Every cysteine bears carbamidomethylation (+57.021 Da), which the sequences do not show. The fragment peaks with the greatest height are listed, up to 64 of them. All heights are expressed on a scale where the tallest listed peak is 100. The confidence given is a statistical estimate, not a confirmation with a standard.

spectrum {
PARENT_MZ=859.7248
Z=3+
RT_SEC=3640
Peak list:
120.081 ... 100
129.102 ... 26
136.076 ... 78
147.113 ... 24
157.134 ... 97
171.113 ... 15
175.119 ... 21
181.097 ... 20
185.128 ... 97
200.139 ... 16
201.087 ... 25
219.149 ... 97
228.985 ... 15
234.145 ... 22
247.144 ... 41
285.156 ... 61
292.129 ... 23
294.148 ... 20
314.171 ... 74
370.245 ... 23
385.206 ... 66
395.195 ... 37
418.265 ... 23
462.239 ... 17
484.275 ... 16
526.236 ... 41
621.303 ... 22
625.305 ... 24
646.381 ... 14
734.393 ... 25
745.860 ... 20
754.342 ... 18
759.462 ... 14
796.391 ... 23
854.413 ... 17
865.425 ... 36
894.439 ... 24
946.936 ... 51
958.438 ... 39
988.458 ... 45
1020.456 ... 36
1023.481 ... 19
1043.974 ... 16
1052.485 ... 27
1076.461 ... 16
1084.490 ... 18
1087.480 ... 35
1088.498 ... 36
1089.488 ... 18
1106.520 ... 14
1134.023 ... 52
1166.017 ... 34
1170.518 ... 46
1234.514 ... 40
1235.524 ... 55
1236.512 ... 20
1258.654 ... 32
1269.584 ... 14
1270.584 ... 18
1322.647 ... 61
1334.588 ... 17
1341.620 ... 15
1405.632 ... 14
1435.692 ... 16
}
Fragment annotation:
mz,ion
120.08,imm F
136.08,imm Y
175.12,y1
219.15,a2
247.14,b2
621.30,y5
734.39,y6
796.39,y13++
865.43,y7
946.94,y16++
988.46,y17-CH4SO++
1020.46,y17++
1052.49,y18-CH4SO++
1084.49,y18++
1134.02,y19-CH4SO++
1166.02,y19++
1435.69,y12
Proposed sequence: FVYQM(ox)GEDRPMENVMLSEVMR - 0.99
Calculated mass: 2576.1532 Da; Share of listed intensity explained: 34%; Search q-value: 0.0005
Probably co-isolated: ALEAVM(ox)EGFEVMTM(ox)K, charge 2, m/z 859.40; its peaks: y1 147.11, b2 185.13, y2 294.15, b3 314.17, b4 385.21, y3 395.20, b5 484.28, y4 526.24, y5 625.31, y8 958.44, y9 1087.48, y10 1234.51

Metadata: Digestion protease: trypsin. Precursors were fragmented using HCD; instrument: Orbitrap Exploris 480.